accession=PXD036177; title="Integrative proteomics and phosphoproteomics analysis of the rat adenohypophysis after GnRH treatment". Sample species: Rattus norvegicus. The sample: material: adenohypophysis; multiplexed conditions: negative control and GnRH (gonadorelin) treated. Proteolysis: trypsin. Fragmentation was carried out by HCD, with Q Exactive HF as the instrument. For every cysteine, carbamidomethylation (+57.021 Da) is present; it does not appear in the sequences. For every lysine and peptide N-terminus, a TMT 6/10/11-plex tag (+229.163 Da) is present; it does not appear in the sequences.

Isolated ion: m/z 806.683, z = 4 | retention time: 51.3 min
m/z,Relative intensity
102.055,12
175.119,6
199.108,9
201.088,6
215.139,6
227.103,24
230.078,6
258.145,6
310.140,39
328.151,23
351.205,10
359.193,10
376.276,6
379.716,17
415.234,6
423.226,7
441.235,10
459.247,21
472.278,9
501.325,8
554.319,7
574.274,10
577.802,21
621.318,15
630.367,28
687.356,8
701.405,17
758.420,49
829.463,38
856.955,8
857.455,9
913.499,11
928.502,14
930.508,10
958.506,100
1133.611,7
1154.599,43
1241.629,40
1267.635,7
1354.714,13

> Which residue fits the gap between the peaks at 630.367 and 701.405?
Taking the difference yields 71.038, in agreement with alanine (A), residue mass 71.037.

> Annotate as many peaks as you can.
175.119 y1
459.247 y3
574.274 y4
687.356 y5
928.502 y8
1154.599 y10
577.802 y10(2+)
1241.629 y11
621.318 y11(2+)
1354.714 y12
856.955 y16(2+)
913.499 y17(2+)
1133.611 y21(2+)
501.325 b3
630.367 b4
701.405 b5
758.420 b6
829.463 b7
958.506 b8
441.235 y3-H2O
1267.635 b11-H2O
930.508 a8
199.108 EP-CO internal
201.088 EA internal
215.139 TI internal
227.103 EP internal
258.145 SGL internal
310.140 PET-H2O internal
328.151 PET internal
359.193 ITSG internal
554.319 PETII internal
102.055 immonium E
857.455 y16(2+) iso1

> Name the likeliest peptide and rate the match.
ASLEAGAEPETIITSGLISPEGLAIDHFR
Reliability: very strong

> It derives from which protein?
Nidogen-2 (Nid2, B5DFC9), residues 1190 to 1218.

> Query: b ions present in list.
b3, b4, b5, b6, b7 and b8.